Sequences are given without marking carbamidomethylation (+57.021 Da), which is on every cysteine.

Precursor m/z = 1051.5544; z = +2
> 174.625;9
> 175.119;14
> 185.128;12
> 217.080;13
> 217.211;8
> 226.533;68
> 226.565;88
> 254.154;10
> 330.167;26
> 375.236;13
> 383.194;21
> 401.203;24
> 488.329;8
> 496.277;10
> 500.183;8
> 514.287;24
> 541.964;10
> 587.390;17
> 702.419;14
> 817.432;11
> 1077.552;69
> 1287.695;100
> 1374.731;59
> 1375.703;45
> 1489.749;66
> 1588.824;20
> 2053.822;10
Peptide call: ALSELVDSPLPYDDVLSLR
Assignment confidence: near certain
Modified residues: none
Elemental formula: C94H152N22O32
Precursor error: -0.0 ppm
Cleavages seen: 13 of 18
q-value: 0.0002
Residues the ladder does not order: A1-L2, S3-E4, P9-L10, P11-Y12, S17-L18
Fragment matches:
- 175.119: y(1)
- 185.128: b(2)
- 217.080: int SE
- 254.154: b(3)-H2O
- 330.167: int LSE
- 375.236: y(3)
- 383.194: b(4)-H2O
- 401.203: b(4)
- 488.329: y(4)
- 496.277: b(5)-H2O
- 514.287: b(5)
- 587.390: y(5)
- 702.419: y(6)
- 817.432: y(7)
- 1077.552: y(9)
- 1287.695: y(11)
- 1374.731: y(12)
- 1489.749: y(13)
- 1588.824: y(14)

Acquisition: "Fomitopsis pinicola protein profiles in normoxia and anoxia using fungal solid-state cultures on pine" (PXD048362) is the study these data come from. Sample from Fomitopsis pinicola. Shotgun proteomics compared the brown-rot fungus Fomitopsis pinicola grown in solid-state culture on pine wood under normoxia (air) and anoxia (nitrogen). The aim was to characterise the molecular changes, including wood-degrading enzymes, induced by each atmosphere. The proteins had been digested by trypsin. Instrument: Orbitrap Exploris 480.